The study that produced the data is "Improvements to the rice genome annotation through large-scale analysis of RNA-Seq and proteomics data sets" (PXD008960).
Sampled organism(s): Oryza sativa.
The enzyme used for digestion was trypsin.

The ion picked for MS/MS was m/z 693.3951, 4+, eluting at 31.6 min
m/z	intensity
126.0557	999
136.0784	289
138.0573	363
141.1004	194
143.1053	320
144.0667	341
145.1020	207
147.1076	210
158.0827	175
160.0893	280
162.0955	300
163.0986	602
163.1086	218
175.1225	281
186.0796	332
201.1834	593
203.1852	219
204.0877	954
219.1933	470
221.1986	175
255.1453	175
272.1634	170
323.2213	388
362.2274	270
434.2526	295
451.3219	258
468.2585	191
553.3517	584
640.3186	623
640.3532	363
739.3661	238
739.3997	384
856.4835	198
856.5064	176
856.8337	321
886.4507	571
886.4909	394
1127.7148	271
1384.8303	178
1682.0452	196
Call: not identified
Measured neutral mass: 2769.551 Da